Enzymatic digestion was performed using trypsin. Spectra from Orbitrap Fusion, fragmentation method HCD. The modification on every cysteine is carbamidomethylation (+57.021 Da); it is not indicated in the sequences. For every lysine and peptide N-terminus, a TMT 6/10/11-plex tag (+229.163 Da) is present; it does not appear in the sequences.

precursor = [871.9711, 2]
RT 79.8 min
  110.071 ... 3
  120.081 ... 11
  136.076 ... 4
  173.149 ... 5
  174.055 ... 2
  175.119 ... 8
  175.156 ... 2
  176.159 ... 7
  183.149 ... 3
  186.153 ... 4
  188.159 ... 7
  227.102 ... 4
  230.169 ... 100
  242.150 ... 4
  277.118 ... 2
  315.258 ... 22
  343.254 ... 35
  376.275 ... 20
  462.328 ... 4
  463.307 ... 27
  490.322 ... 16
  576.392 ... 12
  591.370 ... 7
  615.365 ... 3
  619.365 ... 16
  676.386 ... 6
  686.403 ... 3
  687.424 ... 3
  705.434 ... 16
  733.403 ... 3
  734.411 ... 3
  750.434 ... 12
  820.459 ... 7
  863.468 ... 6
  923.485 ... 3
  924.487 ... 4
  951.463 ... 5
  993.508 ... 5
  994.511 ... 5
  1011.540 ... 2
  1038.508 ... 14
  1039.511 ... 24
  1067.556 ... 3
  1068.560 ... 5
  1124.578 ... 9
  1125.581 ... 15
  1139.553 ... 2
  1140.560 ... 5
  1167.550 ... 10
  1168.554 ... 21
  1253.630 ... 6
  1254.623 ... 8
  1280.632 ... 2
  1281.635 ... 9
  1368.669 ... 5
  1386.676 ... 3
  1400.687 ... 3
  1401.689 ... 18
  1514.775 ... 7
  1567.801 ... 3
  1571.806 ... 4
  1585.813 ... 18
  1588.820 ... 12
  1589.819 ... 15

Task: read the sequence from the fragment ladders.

Converting the precursor at m/z 871.9711 (2+) to neutral mass gives 1741.928 Da.

y series, read from the C-terminus, starting from water plus a proton (19.018):
y1 376.275: +357.257 = K(+229.16)
y2 463.307: +87.032 = S
y3 576.392: +113.085 = L/I
y4 705.434: +129.042 = E
y5 820.459: +115.025 = D
y ion 1067.556: +247.097 = residues left unassigned
y ion 1124.578: +57.022 = G
y ion 1253.630: +129.052 = E
y ion 1400.687: +147.057 = F
Difference between MH+ and the last y ion: 342.25 = L/I with the terminal +229.16

With a proton (1.007) as the starting point, the b ladder from the N-terminus reads:
b1 343.254: +342.247 = L/I with the terminal +229.16
b2 490.322: +147.068 = F
b3 619.365: +129.043 = E
b4 676.386: +57.021 = G
b5 733.403: +57.017 = G
b6 923.485: +190.082 = W(+3.99)
b7 1038.508: +115.023 = D
b8 1167.550: +129.042 = E
b9 1280.632: +113.082 = L/I
Spacing between the final b ion and MH+ minus water: 444.29 = maybe K(+229.16) + S; order not shown

For the matched peptide, LFEGGW[Trp->Kynurenin]DEISK, the calculated mass is 1741.929 Da. The masses do not tell L from I, so that choice is not read from the ladders.

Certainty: 90%
Assignments:
| m/z | ion |
|---|---|
| 376.275 | y1 |
| 463.307 | y2 |
| 576.392 | y3 |
| 705.434 | y4 |
| 820.459 | y5 |
| 1067.556 | y7 |
| 1124.578 | y8 |
| 1253.630 | y9 |
| 1400.687 | y10 |
| 343.254 | b1 |
| 490.322 | b2 |
| 619.365 | b3 |
| 676.386 | b4 |
| 733.403 | b5 |
| 923.485 | b6 |
| 1038.508 | b7 |
| 1167.550 | b8 |
| 1280.632 | b9 |
| 687.424 | y4-18 |
| 993.508 | y6-17 |
| 315.258 | a1 |
| 462.328 | a2 |
| 591.370 | a3 |
| 1139.553 | a8 |
| 277.118 | internal FE |
| 120.081 | imm. F |
| 230.169 | tag ion |
| 994.511 | y6-17 13C |
| 1254.623 | y9 13C |